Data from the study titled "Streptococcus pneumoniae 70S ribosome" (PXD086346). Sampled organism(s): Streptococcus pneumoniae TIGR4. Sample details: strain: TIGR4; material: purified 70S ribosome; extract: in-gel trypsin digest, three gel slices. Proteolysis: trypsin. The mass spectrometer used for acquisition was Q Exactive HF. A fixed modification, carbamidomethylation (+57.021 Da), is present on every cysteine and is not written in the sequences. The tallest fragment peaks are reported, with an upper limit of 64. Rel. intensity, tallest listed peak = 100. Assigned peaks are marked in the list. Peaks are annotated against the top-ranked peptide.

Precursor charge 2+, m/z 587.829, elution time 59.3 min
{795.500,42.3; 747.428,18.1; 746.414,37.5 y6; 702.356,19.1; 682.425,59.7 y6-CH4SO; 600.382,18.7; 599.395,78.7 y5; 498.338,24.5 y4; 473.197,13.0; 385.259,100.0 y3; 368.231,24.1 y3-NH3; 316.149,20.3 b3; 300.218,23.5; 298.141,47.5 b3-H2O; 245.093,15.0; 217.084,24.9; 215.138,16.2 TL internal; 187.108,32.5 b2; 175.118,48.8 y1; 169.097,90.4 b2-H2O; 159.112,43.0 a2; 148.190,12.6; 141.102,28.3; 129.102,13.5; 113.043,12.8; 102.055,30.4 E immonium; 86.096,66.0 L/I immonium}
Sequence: VSELM[Oxidation]TLPIR (prob. 99%)
Mods: oxidation on M5; Elemental formula: C51H91N13O16S; Monoisotopic mass: 1173.6427 Da; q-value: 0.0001; Protein match: Cd(2+)-exporting ATPase (SP_2101, A0A0H2US09); Residues: 77-86; Species: Streptococcus pneumoniae; Observed mass: 1173.643 Da; Order not fixed by the main ion series: V1-S2, P8-I9